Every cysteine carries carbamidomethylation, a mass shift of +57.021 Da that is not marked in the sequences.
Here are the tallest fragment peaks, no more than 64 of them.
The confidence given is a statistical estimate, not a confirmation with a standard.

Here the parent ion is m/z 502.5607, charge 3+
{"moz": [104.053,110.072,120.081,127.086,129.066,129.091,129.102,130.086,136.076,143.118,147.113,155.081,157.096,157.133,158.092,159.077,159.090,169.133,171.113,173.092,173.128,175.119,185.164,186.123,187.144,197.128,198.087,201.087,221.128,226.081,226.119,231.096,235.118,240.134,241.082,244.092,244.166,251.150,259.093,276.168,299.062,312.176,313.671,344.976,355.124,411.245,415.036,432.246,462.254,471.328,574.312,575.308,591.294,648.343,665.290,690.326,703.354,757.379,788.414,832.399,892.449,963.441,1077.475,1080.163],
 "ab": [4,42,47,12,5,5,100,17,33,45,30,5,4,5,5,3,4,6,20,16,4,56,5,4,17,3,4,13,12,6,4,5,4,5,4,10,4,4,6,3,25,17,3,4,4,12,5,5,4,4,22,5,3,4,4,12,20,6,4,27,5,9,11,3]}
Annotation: 175.119 (y1 +R), 312.176 (y2 +H), 411.245 (y3 +V), 574.312 (y4 +Y), 703.354 (y5 +E), 832.399 (y6 +E), 963.441 (y7 +M), 1077.475 (y8 +N), 171.113 (b2 +VA), 158.092 (y1-NH3), 143.118 (a2), 173.092 (internal-AE-CO), 201.087 (internal-AE), 226.081 (internal-EN-H2O), 231.096 (internal-EE-CO), 241.082 (internal-EE-H2O), 244.092 (internal-EN), 259.093 (internal-EE), 104.053 (immonium M), 110.072 (immonium H), 136.076 (immonium Y)
Proposed sequence: VAEENMEEYVHR
Confidence: confident
Alternatives: none in contention
PTMs: none; Molecular formula: C63H96N18O23S; Explained intensity: 48%; Protein's organism: Dreissena polymorpha; Precursor neutral mass: 1504.660 Da; Residues the ladder does not order: V1-A2

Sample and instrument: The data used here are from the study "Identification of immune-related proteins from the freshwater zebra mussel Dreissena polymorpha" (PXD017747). Origin (species): Dreissena polymorpha. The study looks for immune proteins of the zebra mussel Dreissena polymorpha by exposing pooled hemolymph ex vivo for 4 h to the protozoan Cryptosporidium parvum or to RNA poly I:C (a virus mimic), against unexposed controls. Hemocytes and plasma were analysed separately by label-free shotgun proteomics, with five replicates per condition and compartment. Enzymatic digestion was performed using trypsin. The data come from Q Exactive HF.